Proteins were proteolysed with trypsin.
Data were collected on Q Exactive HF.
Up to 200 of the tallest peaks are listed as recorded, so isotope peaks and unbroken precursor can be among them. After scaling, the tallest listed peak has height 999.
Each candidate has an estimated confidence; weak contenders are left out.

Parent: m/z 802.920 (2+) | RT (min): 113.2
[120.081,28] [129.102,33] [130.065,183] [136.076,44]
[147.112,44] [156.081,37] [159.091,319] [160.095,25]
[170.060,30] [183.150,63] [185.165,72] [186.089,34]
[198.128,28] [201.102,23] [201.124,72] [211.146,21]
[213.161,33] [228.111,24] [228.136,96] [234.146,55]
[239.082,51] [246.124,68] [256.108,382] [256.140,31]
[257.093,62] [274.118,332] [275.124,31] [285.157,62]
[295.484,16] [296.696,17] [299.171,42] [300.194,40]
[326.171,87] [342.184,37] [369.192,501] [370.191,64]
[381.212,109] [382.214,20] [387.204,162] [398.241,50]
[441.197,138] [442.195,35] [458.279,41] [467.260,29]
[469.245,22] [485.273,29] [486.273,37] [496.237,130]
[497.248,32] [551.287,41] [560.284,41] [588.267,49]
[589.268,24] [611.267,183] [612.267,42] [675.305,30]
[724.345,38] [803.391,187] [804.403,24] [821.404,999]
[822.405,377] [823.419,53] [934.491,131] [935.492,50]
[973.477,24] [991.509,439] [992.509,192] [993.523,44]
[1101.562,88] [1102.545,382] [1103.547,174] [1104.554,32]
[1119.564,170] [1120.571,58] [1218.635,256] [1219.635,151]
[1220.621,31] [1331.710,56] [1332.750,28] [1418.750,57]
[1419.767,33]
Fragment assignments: no ion series assigned
Sequences that fit: no reliable match
Neutral mass: 1603.825 Da